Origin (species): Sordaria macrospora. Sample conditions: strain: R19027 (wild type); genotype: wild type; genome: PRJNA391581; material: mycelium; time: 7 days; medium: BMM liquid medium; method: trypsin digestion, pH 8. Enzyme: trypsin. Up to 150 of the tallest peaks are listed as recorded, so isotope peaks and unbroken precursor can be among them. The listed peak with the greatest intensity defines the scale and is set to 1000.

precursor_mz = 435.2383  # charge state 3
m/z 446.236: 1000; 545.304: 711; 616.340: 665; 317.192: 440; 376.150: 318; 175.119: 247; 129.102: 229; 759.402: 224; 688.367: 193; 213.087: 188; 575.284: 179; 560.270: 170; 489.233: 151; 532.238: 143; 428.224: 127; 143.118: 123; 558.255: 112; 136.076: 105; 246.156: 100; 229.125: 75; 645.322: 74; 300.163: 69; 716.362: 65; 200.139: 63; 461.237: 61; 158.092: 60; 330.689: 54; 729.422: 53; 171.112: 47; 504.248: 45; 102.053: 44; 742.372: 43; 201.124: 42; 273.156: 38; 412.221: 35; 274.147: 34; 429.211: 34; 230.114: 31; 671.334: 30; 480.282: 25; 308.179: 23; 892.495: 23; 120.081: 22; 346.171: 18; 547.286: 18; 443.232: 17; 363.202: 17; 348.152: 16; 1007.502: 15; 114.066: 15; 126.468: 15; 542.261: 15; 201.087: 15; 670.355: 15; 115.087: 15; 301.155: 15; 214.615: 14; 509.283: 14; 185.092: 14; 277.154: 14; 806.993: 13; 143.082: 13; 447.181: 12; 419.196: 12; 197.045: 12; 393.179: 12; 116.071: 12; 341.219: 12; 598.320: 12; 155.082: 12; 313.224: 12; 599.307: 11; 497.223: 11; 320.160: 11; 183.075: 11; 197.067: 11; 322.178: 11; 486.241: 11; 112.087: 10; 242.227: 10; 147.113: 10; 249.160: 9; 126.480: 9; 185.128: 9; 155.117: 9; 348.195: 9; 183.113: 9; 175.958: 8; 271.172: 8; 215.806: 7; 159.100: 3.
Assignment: AKPDYLAVEAAR
Match probability: 95%
Lower-ranked matches: none
Chemical formula: C58H94N16O18
Calculated monoisotopic mass: 1302.6932 Da
Precursor mass error: -0.1 ppm
Matched intensity: 81%
Bond coverage: 9 of 11
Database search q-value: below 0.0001
From protein: Peptidase M20 dimerisation domain-containing protein (SMACR_08404, A0A8S8ZI54)
Taxon: Sordaria macrospora
Order not fixed by the main ion series: A1-K2, P3-D4
Fragment ions:
y(1) +R 175.119
y(2) +A 246.156
y(3) +A 317.192
y(3)^2 159.100
y(4) +E 446.236
y(5) +V 545.304
y(5)^2 273.156
y(6) +A 616.340
y(7) +L 729.422
y(8) +Y 892.495
b(2) +AK 200.139
b(4) +PD 412.221
b(5) +Y 575.284
b(6) +L 688.367
b(7) +A 759.402
y(1)-NH3 158.092
y(3)-NH3 300.163
y(4)-H2O 428.224
y(4)-NH3 429.211
y(4)-H2O^2 214.615
y(6)-NH3 599.307
b(2)-NH3 183.113
b(5)-NH3 558.255
b(6)-H2O 670.355
b(6)-NH3 671.334
b(7)-NH3 742.372
a(5) 547.286
internal AA-CO 115.087
internal AA 143.082
internal AV-CO 143.118
internal AV 171.112
internal EA-H2O 183.075
internal PD-CO 185.092
internal LA 185.128
internal EA 201.087
internal PD 213.087
internal YL-CO 249.160
internal YL 277.154
internal PDY 376.150
internal PDYL 489.233
internal KPDY 504.248
internal PDYLA 560.270
imm(R-NH3) 112.087
imm(Y) 136.076